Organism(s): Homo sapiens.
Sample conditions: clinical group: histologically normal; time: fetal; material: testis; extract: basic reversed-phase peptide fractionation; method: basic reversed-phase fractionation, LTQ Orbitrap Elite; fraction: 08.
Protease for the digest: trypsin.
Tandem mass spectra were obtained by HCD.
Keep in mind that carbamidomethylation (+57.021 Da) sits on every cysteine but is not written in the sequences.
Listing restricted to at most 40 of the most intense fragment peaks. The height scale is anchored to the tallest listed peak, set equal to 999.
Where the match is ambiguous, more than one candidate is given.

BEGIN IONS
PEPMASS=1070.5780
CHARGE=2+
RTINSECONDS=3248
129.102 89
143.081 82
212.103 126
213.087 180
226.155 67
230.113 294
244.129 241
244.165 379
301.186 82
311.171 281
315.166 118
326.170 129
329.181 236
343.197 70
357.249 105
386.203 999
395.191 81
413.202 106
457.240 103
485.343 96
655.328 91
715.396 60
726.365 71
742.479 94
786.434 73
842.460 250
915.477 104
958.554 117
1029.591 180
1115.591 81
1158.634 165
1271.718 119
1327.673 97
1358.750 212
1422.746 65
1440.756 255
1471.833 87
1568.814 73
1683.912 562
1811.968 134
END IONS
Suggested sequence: [Carbamyl]-VSVGAPDLSLEASEGSIKLPK
Probability correct: 99%
Lower-ranked matches: none close
Explained intensity: 85%; Species: Homo sapiens; Neutral mass: 2139.141 Da; Residues the ladder does not order: P6-D7, S13-E14, G15-I17, P20-K21
Peak annotations: 129.102 = y1-H2O; 143.081 = b1; 212.103 = b2-H2O; 213.087 = int(PD); 226.155 = y2-H2O; 230.113 = b2; 244.129 = int(SVG); 244.165 = y2; 301.186 = a3; 311.171 = b3-H2O; 315.166 = int(SVGA); 326.170 = int(PDL); 329.181 = b3; 357.249 = y3; 386.203 = b4; 413.202 = int(PDLS); 457.240 = b5; 485.343 = y4; 655.328 = int(PDLSLE); 742.479 = y7; 842.460 = y16 2+; 958.554 = y9; 1029.591 = y10; 1158.634 = y11; 1271.718 = y12; 1358.750 = y13; 1471.833 = y14; 1683.912 = y16; 1811.968 = y18